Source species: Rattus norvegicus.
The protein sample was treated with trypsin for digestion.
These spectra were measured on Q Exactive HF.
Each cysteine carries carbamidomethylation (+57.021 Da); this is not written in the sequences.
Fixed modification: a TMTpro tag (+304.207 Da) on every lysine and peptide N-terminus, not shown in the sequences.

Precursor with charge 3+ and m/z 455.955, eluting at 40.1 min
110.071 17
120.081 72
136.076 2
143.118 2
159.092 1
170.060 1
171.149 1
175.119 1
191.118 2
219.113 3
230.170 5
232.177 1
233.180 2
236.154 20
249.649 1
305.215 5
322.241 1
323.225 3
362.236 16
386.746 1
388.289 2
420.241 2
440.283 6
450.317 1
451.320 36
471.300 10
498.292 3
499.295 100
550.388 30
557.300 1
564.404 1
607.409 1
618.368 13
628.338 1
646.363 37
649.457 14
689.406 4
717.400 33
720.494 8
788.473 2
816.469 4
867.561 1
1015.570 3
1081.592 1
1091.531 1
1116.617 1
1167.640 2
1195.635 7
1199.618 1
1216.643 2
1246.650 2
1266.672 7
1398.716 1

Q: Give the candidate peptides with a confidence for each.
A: GHFAVVK - very strong, 99%

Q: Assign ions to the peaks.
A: H immonium (110.071), F immonium (120.081), FA-CO internal (191.118), FA internal (219.113), cleaved tag (305.215), b1 (362.236), y1 (451.320), a2 (471.300), b2 (499.295), y2 (550.388), a3 (618.368), b3 (646.363), y3 (649.457), a4 (689.406), b4 (717.400), y4 (720.494), a5 (788.473), b5 (816.469), y5 (867.561)

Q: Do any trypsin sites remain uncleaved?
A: None were missed.

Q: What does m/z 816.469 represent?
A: The peak at m/z 816.469 is assigned to b5, which represents the first 5 residues (GHFAV), charge 1+.

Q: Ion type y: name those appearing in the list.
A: y1, y2, y3, y4 and y5.